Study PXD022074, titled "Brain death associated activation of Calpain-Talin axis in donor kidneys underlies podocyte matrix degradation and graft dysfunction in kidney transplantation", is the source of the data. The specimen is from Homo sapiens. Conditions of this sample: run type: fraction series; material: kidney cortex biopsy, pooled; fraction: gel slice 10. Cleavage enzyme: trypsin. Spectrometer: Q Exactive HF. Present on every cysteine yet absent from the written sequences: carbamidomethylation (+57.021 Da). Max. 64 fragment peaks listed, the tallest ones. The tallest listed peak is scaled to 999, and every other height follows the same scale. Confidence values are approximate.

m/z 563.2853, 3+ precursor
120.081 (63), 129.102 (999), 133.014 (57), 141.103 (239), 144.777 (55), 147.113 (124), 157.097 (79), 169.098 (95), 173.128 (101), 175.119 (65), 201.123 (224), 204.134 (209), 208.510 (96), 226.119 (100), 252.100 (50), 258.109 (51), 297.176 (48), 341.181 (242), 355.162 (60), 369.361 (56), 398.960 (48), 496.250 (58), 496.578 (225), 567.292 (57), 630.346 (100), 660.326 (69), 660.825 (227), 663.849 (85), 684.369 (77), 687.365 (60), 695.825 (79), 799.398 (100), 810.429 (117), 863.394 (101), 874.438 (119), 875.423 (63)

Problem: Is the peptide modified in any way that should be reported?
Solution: Yes, oxidation on M10.

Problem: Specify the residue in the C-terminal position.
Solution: Lysine, symbol K.

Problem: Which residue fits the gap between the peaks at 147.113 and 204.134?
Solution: The observed gap, 57.021, agrees with the residue mass of glycine (G), 57.021.

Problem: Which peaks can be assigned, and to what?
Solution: 147.113 is y1 +K; 204.134 is y2 +G; 630.346 is y6; 874.438 is y8 +PM[Oxidation]; 567.292 is y10^2 +MK; 660.326 is y12^2 +GE; 496.578 is y14^3 +PA; 201.123 is b2 +LS; 129.102 is y1-H2O; 173.128 is a2; 226.119 is int PAG; 258.109 is int AGE; 355.162 is int PAGE

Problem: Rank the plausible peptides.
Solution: LSPAGEMKPM[Oxidation]PLSEGK (95%)